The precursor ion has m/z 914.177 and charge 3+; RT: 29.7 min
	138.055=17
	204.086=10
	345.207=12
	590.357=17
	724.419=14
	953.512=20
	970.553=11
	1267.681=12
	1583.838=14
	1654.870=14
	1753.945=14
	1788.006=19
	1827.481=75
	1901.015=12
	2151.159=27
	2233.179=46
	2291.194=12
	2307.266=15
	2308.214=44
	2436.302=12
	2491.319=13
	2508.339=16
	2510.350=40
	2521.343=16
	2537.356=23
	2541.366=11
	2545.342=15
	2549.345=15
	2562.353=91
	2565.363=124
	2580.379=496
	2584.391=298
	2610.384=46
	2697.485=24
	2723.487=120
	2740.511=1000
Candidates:
1. (+304.21)-ERPHEGTRPVHAVFVSEGK(+304.21), 90%
Mods: a TMTpro tag on the N-terminus and a TMTpro tag on K19 | Intensity explained: 45% | Bond coverage: 7 of 18 | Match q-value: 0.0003 | Observed mass: 2739.509 Da | Order not fixed by the main ion series: P3-E5, G6-R8, P9-V13, F14-V15, S16-E17, G18-K19
Explained peaks: y(4)+ = 724.419 | y(6)+ = 970.553 | y(14)+ = 1788.006 | y(17)+ = 2151.159 | y(18)+ = 2307.266 | b(2)+ = 590.357 | b(5)+ = 953.512 | b(8)+ = 1267.681 | b(17)+ = 2233.179 | b(11)-NH3+ = 1583.838 | b(12)-NH3+ = 1654.870 | b(13)-NH3+ = 1753.945 | b(14)-NH3+ = 1901.015 | precursor+ = 2740.511

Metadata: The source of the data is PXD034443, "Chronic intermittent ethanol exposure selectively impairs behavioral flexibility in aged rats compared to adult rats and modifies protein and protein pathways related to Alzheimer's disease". The sample material stems from Rattus norvegicus. Conditions of this sample: material: hippocampus; time: aged (70 weeks old at start); tmt mix: ethanol gavage and water gavage rats; fraction: 2. The proteins underwent trypsin digestion. Source instrument: Q Exactive HF.